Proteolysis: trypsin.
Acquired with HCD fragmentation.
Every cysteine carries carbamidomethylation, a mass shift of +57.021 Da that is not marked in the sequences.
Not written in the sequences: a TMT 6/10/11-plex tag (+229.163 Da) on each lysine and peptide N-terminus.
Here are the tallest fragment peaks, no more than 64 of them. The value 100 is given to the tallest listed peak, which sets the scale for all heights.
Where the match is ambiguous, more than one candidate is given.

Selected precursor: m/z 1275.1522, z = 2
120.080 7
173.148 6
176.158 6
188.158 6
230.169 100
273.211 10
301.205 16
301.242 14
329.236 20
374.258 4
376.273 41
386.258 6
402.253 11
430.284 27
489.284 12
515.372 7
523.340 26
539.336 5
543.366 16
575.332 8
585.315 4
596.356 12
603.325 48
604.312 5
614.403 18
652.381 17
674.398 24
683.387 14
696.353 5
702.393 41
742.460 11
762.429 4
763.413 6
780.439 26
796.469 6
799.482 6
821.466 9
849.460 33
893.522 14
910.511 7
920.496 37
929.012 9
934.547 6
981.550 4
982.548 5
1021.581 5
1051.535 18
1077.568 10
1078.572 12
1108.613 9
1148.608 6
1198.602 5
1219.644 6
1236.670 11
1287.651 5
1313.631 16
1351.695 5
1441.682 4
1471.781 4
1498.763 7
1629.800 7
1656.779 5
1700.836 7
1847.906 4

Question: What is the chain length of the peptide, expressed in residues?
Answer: It has 18 residues.

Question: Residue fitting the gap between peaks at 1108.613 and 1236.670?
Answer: It works out to 128.057, which fits glutamine (Q) (residue mass 128.059).

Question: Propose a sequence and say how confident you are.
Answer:
1. ATSNVFAMFDQSQIQEFK (very high, 99%)

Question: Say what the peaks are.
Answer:
- 230.169: cleaved tag
- 603.325: b4
- 702.393: b5
- 376.273: y1
- 920.496: b7
- 849.460: b6
- 780.439: y4
- 523.340: y2
- 674.398: a5
- 1051.535: b8
- 652.381: y3
- 1313.631: b10
- 301.205: b1
- 893.522: y5
- 489.284: b3
- 1236.670: y8
- 402.253: b2
- 273.211: a1
- 1108.613: y7
- 821.466: a6
- 575.332: a4
- 1498.763: y10
- 1700.836: y12
- 1629.800: y11
- 120.080: imm. F
- 763.413: y4-NH3
- 1219.644: y8-NH3
- 1351.695: y9
- 1198.602: b9
- 1021.581: y6
- 1656.779: b13
- 374.258: a2
- 762.429: y4-H2O
- 585.315: b4-H2O
- 1441.682: b11
- 1847.906: y13
Probable second peptide in the scan: VTIAQGYDALSSMANISGYK (2+), giving b2 430.284, y2 539.336, b3 543.366, y3 596.356, b4 614.403, y4 683.387, b5 742.460, y5 796.469, b6 799.482, y6 910.511, y7 981.550, b8 1077.568, b9 1148.608